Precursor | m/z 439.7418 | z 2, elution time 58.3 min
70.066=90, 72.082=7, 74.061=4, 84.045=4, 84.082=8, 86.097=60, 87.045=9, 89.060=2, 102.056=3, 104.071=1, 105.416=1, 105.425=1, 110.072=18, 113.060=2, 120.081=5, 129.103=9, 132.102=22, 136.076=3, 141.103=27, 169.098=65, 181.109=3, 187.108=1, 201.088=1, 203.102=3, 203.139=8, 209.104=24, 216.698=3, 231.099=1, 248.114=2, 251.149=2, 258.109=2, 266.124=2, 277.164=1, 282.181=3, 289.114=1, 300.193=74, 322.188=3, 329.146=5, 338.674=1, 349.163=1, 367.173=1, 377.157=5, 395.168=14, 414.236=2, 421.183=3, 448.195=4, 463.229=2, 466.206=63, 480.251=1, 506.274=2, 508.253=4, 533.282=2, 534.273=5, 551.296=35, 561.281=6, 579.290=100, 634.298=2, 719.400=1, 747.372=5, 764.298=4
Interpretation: HAGEAIPAL
Certainty: firm, 99%
Mods: none; Bonds covered: 7 of 8; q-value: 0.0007; Protein match: Importin-4 (IPO4, Q8TEX9); Taxon: Homo sapiens; Precursor neutral mass: 877.469 Da; Order not fixed by the main ion series: H1-A2
Explained peaks:
ion	m/z
imm(P)	70.066
imm(E-18)	84.045
imm(L/I)	86.097
imm(E)	102.056
imm(H)	110.072
y1	132.102
internal PA-28	141.103
internal PA	169.098
a2	181.109
internal EA	201.088
y2	203.139
b2	209.104
b3-18	248.114
internal AGE	258.109
b3	266.124
y3-18	282.181
y3	300.193
internal AGEA	329.146
b7^2+	338.674
a4	367.173
b4-18	377.157
b4	395.168
b5-18	448.195
b5	466.206
a6	551.296
b6-18	561.281
b6	579.290
b8	747.372

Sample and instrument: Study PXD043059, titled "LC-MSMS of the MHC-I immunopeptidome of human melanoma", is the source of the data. The origin of the sample is Homo sapiens. Recorded for this sample: extract: MHC class I immunoprecipitated peptides. No protease was added before measurement. Analysis was carried out on orbitrap.